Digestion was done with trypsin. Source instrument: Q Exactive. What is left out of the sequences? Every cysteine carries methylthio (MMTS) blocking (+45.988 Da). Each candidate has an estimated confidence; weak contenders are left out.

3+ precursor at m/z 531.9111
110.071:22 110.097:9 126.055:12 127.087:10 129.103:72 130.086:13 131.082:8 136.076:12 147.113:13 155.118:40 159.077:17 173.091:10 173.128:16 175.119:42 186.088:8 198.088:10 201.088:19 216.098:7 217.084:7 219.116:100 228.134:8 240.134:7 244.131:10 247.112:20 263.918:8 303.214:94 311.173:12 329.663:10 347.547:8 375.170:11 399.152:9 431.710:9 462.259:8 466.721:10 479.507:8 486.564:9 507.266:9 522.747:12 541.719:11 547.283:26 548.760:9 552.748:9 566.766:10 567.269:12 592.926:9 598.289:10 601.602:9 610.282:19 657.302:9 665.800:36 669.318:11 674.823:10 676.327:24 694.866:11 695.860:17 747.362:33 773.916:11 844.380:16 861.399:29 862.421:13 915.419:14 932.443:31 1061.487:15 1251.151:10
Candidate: M[+15.9949]VQSAEANAEEDKR
Certainty: almost certain
Modifications: oxidation on M1; Chemical formula: C62H104N20O27S; Mass error: +0.9 ppm; Cleavages seen: 11 of 13; Neutral mass: 1592.711 Da; Order not shown by the fragments: M1-V2, E11-D12
Annotation:
- int SA-CO, 131.082
- int SA, 159.077
- int AE-CO, 173.091
- y1, 175.119
- int AN, 186.088
- int QS-H2O, 198.088
- int AE, 201.088
- int QS, 216.098
- a2, 219.116
- int VQ, 228.134
- int DK, 244.131
- b2, 247.112
- y2, 303.214
- b3-CH4SO, 311.173
- y5-H2O++, 329.663
- b3, 375.170
- y8++, 466.721
- y4, 547.283
- y10++, 566.766
- y10++ isotope, 567.269
- y11++, 610.282
- y12-NH3++, 665.800
- b7-CH4SO, 669.318
- y5, 676.327
- y6, 747.362
- y7-NH3, 844.380
- y7, 861.399
- y8-NH3, 915.419
- y8, 932.443
- y9, 1061.487